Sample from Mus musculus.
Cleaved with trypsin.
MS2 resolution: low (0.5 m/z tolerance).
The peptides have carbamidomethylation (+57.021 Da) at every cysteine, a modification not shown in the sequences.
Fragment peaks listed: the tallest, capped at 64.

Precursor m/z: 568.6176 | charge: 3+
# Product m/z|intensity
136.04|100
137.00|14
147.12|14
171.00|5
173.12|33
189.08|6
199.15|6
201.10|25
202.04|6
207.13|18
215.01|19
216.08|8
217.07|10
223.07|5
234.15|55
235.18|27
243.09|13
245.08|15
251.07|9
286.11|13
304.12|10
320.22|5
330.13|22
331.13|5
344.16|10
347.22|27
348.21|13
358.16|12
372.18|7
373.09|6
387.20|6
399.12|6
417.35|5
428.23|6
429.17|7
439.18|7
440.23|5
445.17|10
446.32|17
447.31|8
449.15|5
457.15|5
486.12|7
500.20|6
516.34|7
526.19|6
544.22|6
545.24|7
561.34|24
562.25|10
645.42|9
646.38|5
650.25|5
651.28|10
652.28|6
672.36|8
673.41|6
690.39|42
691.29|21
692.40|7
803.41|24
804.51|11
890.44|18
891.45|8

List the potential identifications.
FSISTDYSLEDVLSK (0.99)

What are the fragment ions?
136.04 (Y immonium); 147.12 (y1); 207.13 (a2); 217.07 (b2-H2O or y2-NH3); 234.15 (y2); 320.22 (a3); 330.13 (b3-H2O or y3-NH3); 347.22 (y3); 428.23 (y4-H2O); 446.32 (y4); 561.34 (y5); 562.25 (y5 M+1); 651.28 (b6); 672.36 (y6-H2O); 690.39 (y6); 691.29 (y6 M+1); 803.41 (y7); 804.51 (y7 M+1); 890.44 (y8); 891.45 (y8 M+1)

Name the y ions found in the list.
y1, y2, y3, y4, y5, y6, y7 and y8.

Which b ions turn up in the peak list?
b6.